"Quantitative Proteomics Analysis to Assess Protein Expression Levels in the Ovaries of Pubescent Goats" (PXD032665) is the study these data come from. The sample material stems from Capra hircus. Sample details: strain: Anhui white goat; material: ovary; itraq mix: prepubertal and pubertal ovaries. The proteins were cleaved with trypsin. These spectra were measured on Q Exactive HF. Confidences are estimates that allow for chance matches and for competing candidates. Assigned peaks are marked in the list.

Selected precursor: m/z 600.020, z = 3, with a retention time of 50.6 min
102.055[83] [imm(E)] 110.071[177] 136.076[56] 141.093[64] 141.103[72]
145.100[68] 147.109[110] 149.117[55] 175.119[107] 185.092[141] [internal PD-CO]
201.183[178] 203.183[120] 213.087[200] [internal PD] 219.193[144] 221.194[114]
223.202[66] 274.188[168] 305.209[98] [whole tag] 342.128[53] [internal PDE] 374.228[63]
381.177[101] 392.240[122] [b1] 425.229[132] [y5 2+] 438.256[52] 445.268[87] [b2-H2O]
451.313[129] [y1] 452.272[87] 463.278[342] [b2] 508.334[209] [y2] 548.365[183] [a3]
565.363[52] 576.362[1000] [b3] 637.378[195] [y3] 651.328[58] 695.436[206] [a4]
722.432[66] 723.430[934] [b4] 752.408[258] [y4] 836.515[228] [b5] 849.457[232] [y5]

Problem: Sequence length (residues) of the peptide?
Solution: 11 amino acid residues.

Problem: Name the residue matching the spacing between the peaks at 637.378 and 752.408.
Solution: Delta = 115.030; match: aspartate (D) (residue mass 115.027).

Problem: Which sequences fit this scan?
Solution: [iTRAQ8plex]-SALFILPDEGK[iTRAQ8plex]
Estimated confidence: confident, 99%
Next best: nothing close

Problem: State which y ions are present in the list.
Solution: y1, y2, y3, y4 and y5.

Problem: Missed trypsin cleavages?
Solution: Count: 0.

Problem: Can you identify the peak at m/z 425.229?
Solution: The peak at m/z 425.229 is y5 2+: the last 5 residues (PDEGK), charge 2+.